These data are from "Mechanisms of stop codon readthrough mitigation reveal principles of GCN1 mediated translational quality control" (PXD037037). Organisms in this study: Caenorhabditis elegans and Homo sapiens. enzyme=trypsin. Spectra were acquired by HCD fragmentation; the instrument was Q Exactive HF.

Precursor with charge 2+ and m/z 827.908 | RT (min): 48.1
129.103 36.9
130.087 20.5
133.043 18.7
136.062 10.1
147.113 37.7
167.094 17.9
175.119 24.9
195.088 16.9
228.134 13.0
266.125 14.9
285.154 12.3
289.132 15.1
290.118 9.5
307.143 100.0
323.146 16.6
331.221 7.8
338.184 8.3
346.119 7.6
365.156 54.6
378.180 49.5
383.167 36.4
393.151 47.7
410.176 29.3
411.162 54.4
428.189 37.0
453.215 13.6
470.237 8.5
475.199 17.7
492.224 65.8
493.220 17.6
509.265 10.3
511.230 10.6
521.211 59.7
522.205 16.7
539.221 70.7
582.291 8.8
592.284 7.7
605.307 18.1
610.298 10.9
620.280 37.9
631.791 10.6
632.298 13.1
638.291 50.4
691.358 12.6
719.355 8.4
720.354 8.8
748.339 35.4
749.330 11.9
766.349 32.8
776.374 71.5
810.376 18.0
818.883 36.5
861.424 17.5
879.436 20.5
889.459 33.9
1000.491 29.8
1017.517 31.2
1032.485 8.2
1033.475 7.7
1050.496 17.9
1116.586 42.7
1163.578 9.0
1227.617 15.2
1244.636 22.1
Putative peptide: ESGHQVQIGNINAC(cam)K
Certainty: 0.99
Other possibilities: none
PTMs: carbamidomethylation on C14
Formula: C67H111N23O24S
Share of listed intensity explained: 82%
Bonds covered: 12 of 14
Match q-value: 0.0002
Precursor neutral mass: 1653.801 Da
Stretches of unproven order: E1-G3
Ions assigned: 129.103: y1-H2O; 130.087: y1-NH3; 133.043: imm(C(cam)); 147.113: y1; 167.094: int. GH-CO; 195.088: int. GH; 228.134: int. QV; 266.125: int. HQ; 285.154: int. IGN; 289.132: y2-H2O; 290.118: y2-NH3; 307.143: y2; 323.146: int. GHQ; 346.119: int. NAC(cam); 378.180: y3; 383.167: a4; 393.151: b4-H2O; 410.176: int. SGHQ; 411.162: b4; 475.199: y4-NH3; 492.224: y4; 509.265: y9^2; 511.230: a5; 521.211: b5-H2O; 539.221: b5; 582.291: b11^2; 605.307: y5; 610.298: a6; 620.280: b6-H2O; 638.291: b6; 691.358: y12^2; 719.355: y6; 748.339: b7-H2O; 749.330: b7-NH3; 766.349: b7; 776.374: y7; 861.424: b8-H2O; 879.436: b8; 889.459: y8; 1000.491: y9-NH3; 1017.517: y9; 1032.485: b10-H2O; 1033.475: b10-NH3; 1050.496: b10; 1116.586: y10; 1163.578: b11; 1227.617: y11-NH3; 1244.636: y11